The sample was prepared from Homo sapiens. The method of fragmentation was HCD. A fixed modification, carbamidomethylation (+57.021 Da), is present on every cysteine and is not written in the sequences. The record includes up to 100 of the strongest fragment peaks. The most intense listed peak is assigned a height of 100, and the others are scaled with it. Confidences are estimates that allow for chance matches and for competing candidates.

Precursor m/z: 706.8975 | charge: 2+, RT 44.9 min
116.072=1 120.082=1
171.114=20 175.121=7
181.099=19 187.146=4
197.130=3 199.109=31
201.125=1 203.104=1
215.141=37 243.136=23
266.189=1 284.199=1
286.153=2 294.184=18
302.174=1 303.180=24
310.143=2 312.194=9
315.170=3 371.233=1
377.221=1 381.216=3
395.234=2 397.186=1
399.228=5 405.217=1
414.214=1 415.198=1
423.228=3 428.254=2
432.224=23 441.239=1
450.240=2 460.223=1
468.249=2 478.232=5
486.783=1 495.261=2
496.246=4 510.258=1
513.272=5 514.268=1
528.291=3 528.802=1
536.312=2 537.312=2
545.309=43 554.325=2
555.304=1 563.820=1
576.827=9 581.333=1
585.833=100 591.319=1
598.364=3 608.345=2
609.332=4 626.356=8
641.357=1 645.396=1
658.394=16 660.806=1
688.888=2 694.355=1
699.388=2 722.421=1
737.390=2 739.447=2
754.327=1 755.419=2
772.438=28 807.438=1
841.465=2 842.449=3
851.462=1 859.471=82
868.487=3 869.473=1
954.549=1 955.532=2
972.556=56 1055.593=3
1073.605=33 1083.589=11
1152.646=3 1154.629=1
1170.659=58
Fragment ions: 585.833 y10^2 | 859.471 y7 | 1170.659 y10 | 972.556 y8 | 545.309 y4 | 215.141 a2 | 1073.605 y9 | 199.109 internal-PT | 772.438 y6 | 303.180 y2 | 432.224 y3 | 243.136 b2 | 171.114 internal-PT-CO | 181.099 internal-PT-H2O | 658.394 y5 | 576.827 y10-H2O^2 | 312.194 a3 | 626.356 internal-PTLSNI | 175.121 y1 | 399.228 internal-PTLS | 513.272 internal-PTLSN | 1055.593 y9-H2O | 842.449 y7-NH3 | 423.228 b4-H2O | 1152.646 y10-H2O | 315.170 internal-LSN | 868.487 b8 | 286.153 y2-NH3 | 955.532 y8-NH3 | 737.390 b7-H2O | 841.465 y7-H2O | 554.325 b5 | 428.254 internal-LSNI | 537.312 y9^2 | 536.312 b5-H2O | 441.239 b4 | 414.214 y3-H2O | 415.198 y3-NH3 | 201.125 internal-LS | 954.549 y8-H2O | 486.783 y8^2 | 302.174 internal-TLS | 851.462 b8-NH3 | 641.357 b6
Peptide: LEPTLSNIIEQR
Confidence in the match: 99%
Molecular formula: C61H105N17O21; Calculated mass: 1411.7671 Da; Bond coverage: 10 of 11; Protein: ATPase GET3 (GET3, O43681); Taxon: Homo sapiens; Observed mass: 1411.780 Da